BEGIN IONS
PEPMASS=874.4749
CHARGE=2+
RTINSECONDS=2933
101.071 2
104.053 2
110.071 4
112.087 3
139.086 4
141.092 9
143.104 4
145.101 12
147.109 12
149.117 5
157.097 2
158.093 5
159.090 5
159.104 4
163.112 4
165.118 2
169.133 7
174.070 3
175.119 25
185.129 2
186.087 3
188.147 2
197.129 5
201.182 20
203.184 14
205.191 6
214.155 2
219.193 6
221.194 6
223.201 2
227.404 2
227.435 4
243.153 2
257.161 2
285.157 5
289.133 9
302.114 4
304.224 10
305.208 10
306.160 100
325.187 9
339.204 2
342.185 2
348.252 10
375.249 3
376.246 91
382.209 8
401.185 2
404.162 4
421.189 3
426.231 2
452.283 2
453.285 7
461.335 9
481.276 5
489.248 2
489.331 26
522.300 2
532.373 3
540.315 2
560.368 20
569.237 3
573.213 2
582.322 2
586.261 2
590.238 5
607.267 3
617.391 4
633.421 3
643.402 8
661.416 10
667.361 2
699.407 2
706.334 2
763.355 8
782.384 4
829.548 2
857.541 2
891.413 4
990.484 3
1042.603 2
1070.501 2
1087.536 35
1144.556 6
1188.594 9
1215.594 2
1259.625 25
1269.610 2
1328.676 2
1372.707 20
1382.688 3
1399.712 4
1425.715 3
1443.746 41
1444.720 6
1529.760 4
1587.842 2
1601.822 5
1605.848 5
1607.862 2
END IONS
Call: [+304.2054]-AIATPVQGVWDMR
Confidence: 99%
PTMs: an iTRAQ 8-plex tag on the N-terminus; Precursor error: -2.4 ppm; Measured neutral mass: 1746.935 Da
Annotation: {"175.119": "y_1", "306.160": "y_2", "421.189": "y_3", "607.267": "y_4", "706.334": "y_5", "763.355": "y_6", "891.413": "y_7", "990.484": "y_8", "1087.536": "y_9", "1188.594": "y_10", "1259.625": "y_11", "1372.707": "y_12", "376.246": "b_1", "489.331": "b_2", "560.368": "b_3", "661.416": "b_4", "857.541": "b_6", "158.093": "y_1-NH3", "289.133": "y_2-NH3", "404.162": "y_3-NH3", "590.238": "y_4-NH3", "1070.501": "y_9-NH3", "643.402": "b_4-H2O", "348.252": "a_1", "461.335": "a_2", "532.373": "a_3", "633.421": "a_4", "829.548": "a_6", "157.097": "int GV", "169.133": "int PV-CO", "185.129": "int IA", "186.087": "int QG", "197.129": "int PV", "285.157": "int VQG", "302.114": "int WD", "325.187": "int PVQ", "382.209": "int PVQG", "401.185": "int VWD", "481.276": "int PVQGV", "667.361": "int PVQGVW", "101.071": "immonium Q", "104.053": "immonium M", "112.087": "immonium R-NH3", "159.090": "immonium W"}

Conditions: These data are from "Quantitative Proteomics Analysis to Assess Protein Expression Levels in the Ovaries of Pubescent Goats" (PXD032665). The biological material was derived from Capra hircus. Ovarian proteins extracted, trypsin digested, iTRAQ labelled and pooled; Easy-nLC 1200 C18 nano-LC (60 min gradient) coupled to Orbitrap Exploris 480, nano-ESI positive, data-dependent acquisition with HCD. Sample details: strain: Anhui white goat; material: ovary; itraq mix: prepubertal and pubertal ovaries. The proteins underwent trypsin digestion.